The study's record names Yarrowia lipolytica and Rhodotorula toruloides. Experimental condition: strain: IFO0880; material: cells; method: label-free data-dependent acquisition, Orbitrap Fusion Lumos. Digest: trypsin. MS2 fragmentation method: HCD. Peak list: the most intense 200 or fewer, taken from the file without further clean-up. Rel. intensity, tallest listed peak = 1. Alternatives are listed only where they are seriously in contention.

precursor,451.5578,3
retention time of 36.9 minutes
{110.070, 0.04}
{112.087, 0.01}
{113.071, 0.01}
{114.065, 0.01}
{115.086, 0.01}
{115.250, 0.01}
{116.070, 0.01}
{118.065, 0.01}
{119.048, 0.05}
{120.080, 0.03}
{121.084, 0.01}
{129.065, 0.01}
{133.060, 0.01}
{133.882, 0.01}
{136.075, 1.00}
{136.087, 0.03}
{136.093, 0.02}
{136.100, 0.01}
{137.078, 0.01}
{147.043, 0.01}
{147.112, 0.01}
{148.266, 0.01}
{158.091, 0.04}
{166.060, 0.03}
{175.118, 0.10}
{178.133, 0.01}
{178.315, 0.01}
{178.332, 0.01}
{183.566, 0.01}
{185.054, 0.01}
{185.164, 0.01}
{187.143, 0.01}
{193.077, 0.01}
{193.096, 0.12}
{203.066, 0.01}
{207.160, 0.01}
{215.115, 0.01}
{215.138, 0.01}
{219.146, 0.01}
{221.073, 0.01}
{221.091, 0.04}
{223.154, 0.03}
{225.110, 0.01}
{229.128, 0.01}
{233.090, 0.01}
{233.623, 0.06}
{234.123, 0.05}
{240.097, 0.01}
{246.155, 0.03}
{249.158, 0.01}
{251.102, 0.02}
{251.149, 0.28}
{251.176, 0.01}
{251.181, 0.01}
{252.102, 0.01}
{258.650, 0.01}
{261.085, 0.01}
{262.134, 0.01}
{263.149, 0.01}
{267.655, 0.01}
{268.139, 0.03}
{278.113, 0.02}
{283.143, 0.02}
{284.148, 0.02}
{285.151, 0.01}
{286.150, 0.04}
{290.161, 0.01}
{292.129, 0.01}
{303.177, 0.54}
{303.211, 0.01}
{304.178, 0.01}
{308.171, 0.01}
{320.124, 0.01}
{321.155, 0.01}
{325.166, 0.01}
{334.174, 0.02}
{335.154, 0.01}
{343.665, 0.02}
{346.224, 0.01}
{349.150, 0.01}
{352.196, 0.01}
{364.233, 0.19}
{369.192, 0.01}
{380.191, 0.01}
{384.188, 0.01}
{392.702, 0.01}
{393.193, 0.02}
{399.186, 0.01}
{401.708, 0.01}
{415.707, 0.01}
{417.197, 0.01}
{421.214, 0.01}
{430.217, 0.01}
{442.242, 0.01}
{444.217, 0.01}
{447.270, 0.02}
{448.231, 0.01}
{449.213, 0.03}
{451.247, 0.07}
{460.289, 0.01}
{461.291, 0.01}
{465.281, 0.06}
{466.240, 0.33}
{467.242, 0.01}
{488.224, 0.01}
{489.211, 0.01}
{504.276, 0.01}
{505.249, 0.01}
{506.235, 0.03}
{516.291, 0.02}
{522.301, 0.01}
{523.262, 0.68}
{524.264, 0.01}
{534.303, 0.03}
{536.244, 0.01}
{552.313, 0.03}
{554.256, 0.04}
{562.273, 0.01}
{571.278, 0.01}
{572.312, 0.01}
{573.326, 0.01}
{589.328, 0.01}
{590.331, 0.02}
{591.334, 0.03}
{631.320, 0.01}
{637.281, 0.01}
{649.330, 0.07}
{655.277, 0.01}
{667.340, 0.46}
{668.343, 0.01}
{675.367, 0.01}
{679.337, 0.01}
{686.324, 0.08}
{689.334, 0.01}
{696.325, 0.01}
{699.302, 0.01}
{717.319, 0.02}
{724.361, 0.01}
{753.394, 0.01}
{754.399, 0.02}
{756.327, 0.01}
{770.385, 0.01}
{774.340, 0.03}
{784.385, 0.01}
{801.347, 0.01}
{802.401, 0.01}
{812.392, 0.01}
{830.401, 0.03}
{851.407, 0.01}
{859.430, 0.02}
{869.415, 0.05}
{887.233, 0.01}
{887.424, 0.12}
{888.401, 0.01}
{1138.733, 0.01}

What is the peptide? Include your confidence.
1. LHITSDYGYGAR (confident, 98%)

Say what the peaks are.
Imm-H 110.070 | Imm-R-NH3 112.087 | internal GA 129.065 | Imm-Y 136.075 | y1-NH3 158.091 | y1 175.118 | internal SD-H2O 185.054 | internal IT-CO 187.143 | internal YG-CO 193.096 | internal SD 203.066 | internal IT 215.138 | internal YG 221.091 | a2 223.154 | y4-NH3 2+ 225.110 | y2-NH3 229.128 | y4 2+ 233.623 | y2 246.155 | b2 251.149 | y5 2+ 262.134 | b5-H2O 2+ 267.655 | internal GYG 278.113 | y3-NH3 286.150 | internal YGA 292.129 | y3 303.177 | y3 isotope 304.178 | b6-H2O 2+ 325.166 | b6 2+ 334.174 | y6-NH3 2+ 335.154 | y6 2+ 343.665 | b3-H2O 346.224 | internal GYGA 349.150 | internal HIT 352.196 | b3 364.233 | b7 2+ 415.707 | internal ITSD 417.197 | b8 2+ 444.217 | b4-H2O 447.270 | y4-H2O 448.231 | y4-NH3 449.213 | b4 465.281 | y4 466.240 | y4 isotope 467.242 | y5-NH3 506.235 | y5 523.262 | y5 isotope 524.264 | b5-H2O 534.303 | b5 552.313 | b10 2+ 554.256 | b6-H2O 649.330 | b6 667.340 | b6 isotope 668.343 | y6 686.324 | y7 801.347 | b7-H2O 812.392 | b7 830.401 | a8 859.430 | b8-H2O 869.415 | b8 887.424

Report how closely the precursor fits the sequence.
Error in ppm: -0.4 (calculated m/z 451.5580).

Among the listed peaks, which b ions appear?
b2, b3, b4, b5, b6, b7, b8 and b10.

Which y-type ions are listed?
y1, y2, y3, y4, y5, y6 and y7.

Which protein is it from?
peptidylprolyl isomerase (AAT19DRAFT_13362, A0A061B4V9, Rhodotorula toruloides), residues 76 to 87; it is shared, with other genes numbering 1.